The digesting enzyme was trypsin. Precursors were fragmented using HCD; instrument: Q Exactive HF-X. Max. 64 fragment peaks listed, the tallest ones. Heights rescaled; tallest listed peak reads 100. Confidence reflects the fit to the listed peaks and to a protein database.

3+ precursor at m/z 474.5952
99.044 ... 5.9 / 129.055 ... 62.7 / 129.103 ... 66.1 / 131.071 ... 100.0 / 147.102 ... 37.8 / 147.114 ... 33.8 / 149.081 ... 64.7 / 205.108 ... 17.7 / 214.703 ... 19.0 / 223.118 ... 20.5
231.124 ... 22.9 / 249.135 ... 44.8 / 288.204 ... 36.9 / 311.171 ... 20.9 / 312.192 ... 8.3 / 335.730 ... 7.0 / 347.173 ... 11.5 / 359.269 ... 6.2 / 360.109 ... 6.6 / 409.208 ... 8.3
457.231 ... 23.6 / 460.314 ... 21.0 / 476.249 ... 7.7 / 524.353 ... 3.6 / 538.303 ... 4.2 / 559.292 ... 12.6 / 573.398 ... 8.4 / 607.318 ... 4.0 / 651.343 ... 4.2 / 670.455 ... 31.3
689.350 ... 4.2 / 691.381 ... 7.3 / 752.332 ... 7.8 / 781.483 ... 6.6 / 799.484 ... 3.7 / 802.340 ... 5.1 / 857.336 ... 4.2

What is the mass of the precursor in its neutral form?
It comes to 1420.764 Da, via (m/z − 1.00728) × 3.

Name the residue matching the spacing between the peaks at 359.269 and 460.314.
The residue matching the gap of 101.045 is threonine (T), residue mass 101.048.

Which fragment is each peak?
147.114 (y1 +K); 359.269 (y3 +LV); 460.314 (y4 +T); 573.398 (y5 +L); 670.455 (y6 +P); 335.730 (y6++); 799.484 (y7 +E); 476.249 (b4); 752.332 (b6 +M[+15.9949]E); 129.103 (y1-H2O); 781.483 (y7-H2O); 538.303 (y9-H2O++); 311.171 (b3-H2O); 559.292 (b5-CH4SO); 312.192 (internal-PLT)

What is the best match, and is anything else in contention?
  AKEFM[+15.9949]EPLTLVK (confidence 0.99)

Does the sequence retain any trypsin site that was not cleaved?
1 altogether: after K2.

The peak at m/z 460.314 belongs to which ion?
The peak at m/z 460.314 belongs to y4, i.e. the last 4 residues (TLVK), charge 1+.

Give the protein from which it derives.
Nucleosome assembly protein (PF3D7_0919000, Q8I2W3), residues 129 to 140.